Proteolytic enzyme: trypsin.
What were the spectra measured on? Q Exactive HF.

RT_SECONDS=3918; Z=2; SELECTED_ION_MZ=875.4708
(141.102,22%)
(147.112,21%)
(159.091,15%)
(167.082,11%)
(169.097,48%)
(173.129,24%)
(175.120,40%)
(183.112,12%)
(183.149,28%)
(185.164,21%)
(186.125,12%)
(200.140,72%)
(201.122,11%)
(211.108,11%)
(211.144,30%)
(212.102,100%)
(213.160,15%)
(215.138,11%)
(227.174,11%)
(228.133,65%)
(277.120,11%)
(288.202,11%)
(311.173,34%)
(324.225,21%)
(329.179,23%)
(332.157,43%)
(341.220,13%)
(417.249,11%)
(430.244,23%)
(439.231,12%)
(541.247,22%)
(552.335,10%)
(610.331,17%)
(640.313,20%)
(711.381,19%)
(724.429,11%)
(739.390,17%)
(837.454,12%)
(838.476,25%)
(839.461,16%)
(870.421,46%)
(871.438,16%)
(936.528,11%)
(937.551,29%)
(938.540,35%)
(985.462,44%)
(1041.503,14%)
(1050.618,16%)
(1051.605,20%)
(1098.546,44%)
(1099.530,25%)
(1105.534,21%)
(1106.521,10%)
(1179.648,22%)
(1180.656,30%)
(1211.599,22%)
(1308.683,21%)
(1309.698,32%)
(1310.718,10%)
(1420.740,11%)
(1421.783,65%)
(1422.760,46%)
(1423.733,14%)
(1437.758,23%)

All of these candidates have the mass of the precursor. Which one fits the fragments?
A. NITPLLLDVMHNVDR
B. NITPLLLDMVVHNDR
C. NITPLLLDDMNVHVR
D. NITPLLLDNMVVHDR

B: NITPLLLDMVVHNDR. How many b and y ions match? 10 for A, 12 for B, 9 for C and 9 for D.

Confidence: firm
Peak assignments:
mz,ion
175.12,y1
200.14,a2
211.11,b2-NH3
228.13,b2
311.17,b3-H2O
324.23,PLL internal
329.18,b3
541.25,y4
552.34,PLLLD internal
640.31,y5
711.38,y12^2
739.39,y6
870.42,y7
985.46,y8
1098.55,y9
1211.60,y10
1421.78,y12